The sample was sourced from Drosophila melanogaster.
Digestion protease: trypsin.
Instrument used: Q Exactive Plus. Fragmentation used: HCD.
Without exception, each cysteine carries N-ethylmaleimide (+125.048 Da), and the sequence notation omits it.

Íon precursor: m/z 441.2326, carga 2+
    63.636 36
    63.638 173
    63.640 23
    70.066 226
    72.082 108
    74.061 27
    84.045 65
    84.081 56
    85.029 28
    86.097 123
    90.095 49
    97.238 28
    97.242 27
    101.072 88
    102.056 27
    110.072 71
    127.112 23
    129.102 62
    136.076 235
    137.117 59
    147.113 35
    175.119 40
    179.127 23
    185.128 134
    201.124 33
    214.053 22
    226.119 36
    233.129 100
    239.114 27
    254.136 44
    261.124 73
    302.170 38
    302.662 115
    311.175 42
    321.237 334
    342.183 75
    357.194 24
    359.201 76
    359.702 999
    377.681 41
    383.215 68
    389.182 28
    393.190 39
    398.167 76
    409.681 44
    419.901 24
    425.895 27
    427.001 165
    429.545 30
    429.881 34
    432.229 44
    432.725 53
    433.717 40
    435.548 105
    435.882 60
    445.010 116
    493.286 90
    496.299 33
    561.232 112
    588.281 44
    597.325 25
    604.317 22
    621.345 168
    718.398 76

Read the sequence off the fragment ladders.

Precursor m/z 441.2326 at 2+ works out to 880.451 Da neutral mass.

y ladder (C-terminus first), start = water + proton (19.018):
y1 185.128: +166.110 = R(+10.01)
y2 321.237: +136.109 = K(+8.01)
y4 493.286: +172.049 = a gap, perhaps D + G
y5 621.345: +128.059 = Q
y6 718.398: +97.053 = P
Mass difference, last y ion to MH+: 163.06 = Y

b series | from N-terminus | start H+ (1.007):
b2 261.124: +260.117 = a gap, perhaps L/I + M(+15.99), or P + Y
b3 389.182: +128.058 = Q
b5 561.232: +172.050 = a gap, perhaps D + G
MH+ minus water minus the last b ion: 302.22 = a gap (residues unknown)

Putting the steps together: YPQ{172.050}K[Label:13C(6)15N(2)]R[Label:13C(6)15N(4)]. This is not a full sequence.

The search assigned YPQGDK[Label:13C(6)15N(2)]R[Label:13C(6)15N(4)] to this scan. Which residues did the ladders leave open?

Gap 172.050 -> GD (172.048)
The peptide's calculated mass is 880.452 Da.

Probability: 95%
Marked peaks:
ion	m/z
immonium P	70.066
immonium Q-NH3	84.045
immonium Q	101.072
immonium Y	136.076
y1	185.128
int(PQ)	226.119
a2	233.129
b2	261.124
y5-H2O++	302.170
y5-NH3++	302.662
y5++	311.175
y2	321.237
y6++	359.702
b3	389.182
int(PQGD)	398.167
precursor-H2O++	432.229
precursor-NH3++	432.725
y4	493.286
b5	561.232
y5-NH3	604.317
y5	621.345
y6	718.398